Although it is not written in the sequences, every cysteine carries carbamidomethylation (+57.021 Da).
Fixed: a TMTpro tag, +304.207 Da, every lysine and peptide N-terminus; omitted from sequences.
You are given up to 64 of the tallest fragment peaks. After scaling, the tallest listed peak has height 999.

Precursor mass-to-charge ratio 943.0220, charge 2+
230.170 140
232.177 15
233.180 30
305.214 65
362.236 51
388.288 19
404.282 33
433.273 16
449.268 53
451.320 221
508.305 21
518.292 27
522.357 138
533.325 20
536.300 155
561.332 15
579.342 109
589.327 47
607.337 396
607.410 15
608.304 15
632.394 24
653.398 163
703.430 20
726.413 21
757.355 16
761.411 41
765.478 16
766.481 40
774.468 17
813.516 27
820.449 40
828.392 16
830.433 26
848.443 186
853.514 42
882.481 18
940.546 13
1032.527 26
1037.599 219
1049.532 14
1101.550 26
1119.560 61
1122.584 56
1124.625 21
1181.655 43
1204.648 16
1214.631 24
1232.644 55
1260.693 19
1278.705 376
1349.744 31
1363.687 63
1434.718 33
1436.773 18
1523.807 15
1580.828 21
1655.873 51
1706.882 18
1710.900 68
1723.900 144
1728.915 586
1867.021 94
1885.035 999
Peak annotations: 305.214: cleaved tag, 362.236: b1, 449.268: b2, 451.320: y1, 508.305: a3, 518.292: b3-H2O, 522.357: y2, 536.300: b3, 579.342: a4, 589.327: b4-H2O, 607.337: b4, 653.398: y3, 761.411: b6, 766.481: y4, 820.449: a7, 830.433: b7-H2O, 848.443: b7, 853.514: y5, 940.546: y6, 1032.527: b9, 1037.599: y7, 1101.550: b10-H2O, 1119.560: b10, 1124.625: y8, 1181.655: y9, 1204.648: a11, 1214.631: b11-H2O, 1232.644: b11, 1260.693: y10-H2O, 1278.705: y10, 1349.744: y11, 1363.687: b12, 1434.718: b13, 1436.773: y12, 1523.807: y13, 1885.035: p
Proposed peptide: GSSAPGSPSSIMAK (99%)
Formula: C68[13C]14H139N17[15N]4O26S
Theoretical neutral mass: 1884.0272 Da
Precursor error: +1.2 ppm
Observed mass: 1884.029 Da

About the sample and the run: The sample analysed here came from Python bivittatus. For digestion, trypsin was used. Data were collected on Q Exactive HF-X. The peak lists were processed by MaxQuant, which moves fragments of known charge to their 1+ m/z.